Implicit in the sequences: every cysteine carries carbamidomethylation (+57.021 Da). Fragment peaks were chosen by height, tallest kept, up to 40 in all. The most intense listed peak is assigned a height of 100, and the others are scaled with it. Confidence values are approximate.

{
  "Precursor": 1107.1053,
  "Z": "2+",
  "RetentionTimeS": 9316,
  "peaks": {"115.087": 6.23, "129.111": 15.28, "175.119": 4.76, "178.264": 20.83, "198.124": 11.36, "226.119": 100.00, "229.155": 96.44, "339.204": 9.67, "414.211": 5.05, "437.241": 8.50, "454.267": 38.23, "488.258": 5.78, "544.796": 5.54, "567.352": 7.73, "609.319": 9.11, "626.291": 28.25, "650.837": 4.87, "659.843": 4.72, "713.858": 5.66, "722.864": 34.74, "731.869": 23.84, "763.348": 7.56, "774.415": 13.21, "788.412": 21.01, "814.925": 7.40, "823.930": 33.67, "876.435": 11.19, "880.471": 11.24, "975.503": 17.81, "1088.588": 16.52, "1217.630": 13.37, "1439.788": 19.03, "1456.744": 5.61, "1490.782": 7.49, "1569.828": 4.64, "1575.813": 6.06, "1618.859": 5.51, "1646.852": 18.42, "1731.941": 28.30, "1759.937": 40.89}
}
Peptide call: EQRPDHIVIETSGLALPQPL (prob. 99%)
PTMs: none | Chemical formula: C98H161N27O31 | Monoisotopic mass: 2212.1852 Da | Error: +4.9 ppm | Share of listed intensity explained: 84% | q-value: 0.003 | Taxon: Rhizobium etli | Precursor neutral mass: 2212.196 Da | Order not shown by the fragments: E1-R3, P4-D5, S12-G13, P17-Q18, P19-L20
Fragment matches: 226.119 -> int(PQ) | 229.155 -> y2 | 1759.937 -> b16 | 454.267 -> y4 | 722.864 -> b13-H2O++ | 823.930 -> b15++ | 1731.941 -> a16 | 626.291 -> b5 | 731.869 -> b13++ | 788.412 -> b14++ | 1646.852 -> b15 | 975.503 -> b8 | 1088.588 -> b9 | 1217.630 -> b10 | 198.124 -> int(PQ-CO) | 880.471 -> b16++ | 876.435 -> b7 | 339.204 -> y3-H2O | 609.319 -> b10++ | 437.241 -> y4-NH3 | 567.352 -> y5 | 763.348 -> b6 | 814.925 -> b15-H2O++ | 1575.813 -> b14 | 1618.859 -> a15 | 414.211 -> b3 | 650.837 -> b11-H2O++ | 659.843 -> b11++

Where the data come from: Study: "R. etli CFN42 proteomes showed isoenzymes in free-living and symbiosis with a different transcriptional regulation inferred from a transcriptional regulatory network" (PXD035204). This sample is of Rhizobium etli CFN 42 origin. Cells lysed in urea/CHAPS, reduced, alkylated with IAA, ethanol-precipitated, lysines chemically acetylated, trypsin-digested, SDC removed; nano-LC-MS/MS on Orbitrap, MaxQuant label-free identification. Experimental condition: strain: CFN42; material: free-living cells; setting: free-living culture; time: 6 h growth; medium: minimal medium with ammonium chloride and succinate. Cleaved with trypsin. Spectra from LTQ, fragmentation method HCD.